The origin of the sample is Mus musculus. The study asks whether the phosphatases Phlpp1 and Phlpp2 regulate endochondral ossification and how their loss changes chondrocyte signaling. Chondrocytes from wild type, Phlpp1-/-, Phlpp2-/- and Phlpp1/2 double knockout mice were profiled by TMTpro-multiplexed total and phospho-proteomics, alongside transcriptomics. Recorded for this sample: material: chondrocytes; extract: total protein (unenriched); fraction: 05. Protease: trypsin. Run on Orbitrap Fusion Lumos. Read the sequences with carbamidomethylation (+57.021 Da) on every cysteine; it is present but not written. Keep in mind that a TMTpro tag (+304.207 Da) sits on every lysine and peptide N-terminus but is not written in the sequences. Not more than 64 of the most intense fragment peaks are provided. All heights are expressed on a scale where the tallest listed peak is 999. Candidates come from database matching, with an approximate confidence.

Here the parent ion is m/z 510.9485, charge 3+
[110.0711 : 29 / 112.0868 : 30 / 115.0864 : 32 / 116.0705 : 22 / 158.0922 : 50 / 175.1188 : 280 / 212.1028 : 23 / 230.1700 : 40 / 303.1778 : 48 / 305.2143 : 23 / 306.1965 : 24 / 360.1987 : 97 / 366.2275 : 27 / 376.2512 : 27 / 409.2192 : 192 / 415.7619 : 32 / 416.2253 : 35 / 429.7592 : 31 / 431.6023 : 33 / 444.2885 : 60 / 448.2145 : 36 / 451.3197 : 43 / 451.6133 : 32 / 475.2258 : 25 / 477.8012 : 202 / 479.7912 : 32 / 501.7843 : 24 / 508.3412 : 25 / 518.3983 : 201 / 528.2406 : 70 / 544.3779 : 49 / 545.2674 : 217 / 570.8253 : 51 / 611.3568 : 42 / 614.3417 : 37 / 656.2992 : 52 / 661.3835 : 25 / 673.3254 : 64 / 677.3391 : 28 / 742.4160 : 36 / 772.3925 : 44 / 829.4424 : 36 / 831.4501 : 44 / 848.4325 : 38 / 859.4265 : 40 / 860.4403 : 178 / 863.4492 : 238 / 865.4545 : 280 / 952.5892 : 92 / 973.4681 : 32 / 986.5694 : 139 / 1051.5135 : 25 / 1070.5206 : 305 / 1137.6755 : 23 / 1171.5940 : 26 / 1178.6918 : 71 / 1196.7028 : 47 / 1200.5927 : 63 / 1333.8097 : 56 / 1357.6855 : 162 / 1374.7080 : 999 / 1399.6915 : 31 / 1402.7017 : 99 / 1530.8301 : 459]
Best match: RPNSVQPGSER
Confidence: 99%
Modified residues: only the fixed ones | Error: +0.1 ppm | Explained intensity: 34% | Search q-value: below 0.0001 | Taxon: Mus musculus | Measured neutral mass: 1529.824 Da | Order not shown by the fragments: none
Fragment ions:
ion	m/z
y1	175.1188
y4	448.2145
y5	545.2674
y6	673.3254
y7	772.3925
y8	859.4265
y9	973.4681
y10	1070.5206
b5^2	429.7592
b6	986.5694
b8^2	570.8253
b9^2	614.3417
y1-NH3	158.0922
y5-NH3	528.2406
y6-NH3	656.2992
b4-NH3	742.4160
prec	1530.8301
imm R-NH3	112.0868
intact tag	305.2143